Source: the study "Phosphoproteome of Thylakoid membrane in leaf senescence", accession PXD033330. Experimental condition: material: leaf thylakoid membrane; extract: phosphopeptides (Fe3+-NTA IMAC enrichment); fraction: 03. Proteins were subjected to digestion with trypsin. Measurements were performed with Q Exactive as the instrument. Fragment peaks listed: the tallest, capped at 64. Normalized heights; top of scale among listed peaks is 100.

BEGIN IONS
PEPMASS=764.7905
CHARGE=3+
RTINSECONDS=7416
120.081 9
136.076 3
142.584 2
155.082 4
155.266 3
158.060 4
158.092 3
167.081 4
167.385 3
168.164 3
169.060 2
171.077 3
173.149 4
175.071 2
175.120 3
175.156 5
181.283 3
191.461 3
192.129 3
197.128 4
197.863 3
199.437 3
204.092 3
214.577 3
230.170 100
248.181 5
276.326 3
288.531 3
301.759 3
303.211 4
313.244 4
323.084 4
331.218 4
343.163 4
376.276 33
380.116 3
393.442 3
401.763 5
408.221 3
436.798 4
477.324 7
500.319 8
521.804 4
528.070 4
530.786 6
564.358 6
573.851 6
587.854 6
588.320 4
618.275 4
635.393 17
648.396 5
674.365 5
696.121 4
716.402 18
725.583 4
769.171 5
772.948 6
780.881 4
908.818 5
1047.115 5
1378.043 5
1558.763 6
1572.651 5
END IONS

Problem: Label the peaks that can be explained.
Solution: {"120.081": "immonium F", "230.170": "whole tag", "331.218": "b_1", "376.276": "y_1", "401.763": "b_3++", "477.324": "y_2", "564.358": "y_3", "587.854": "b_6++", "635.393": "y_4", "716.402": "b_8++", "772.948": "b_9++"}

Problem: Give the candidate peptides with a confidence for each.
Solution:
- (tmt)-TNK(tmt)PQFQEIIASTK(tmt) (very high, 99%)

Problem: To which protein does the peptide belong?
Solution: ATP synthase subunit alpha, chloroplastic (atpA, P56757), residues 467 to 480.

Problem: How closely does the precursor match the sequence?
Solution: The computed m/z is 764.7892; the error is therefore +1.7 ppm.

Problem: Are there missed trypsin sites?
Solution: No site was missed.

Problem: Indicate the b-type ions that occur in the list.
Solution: b1, b3, b6, b8 and b9.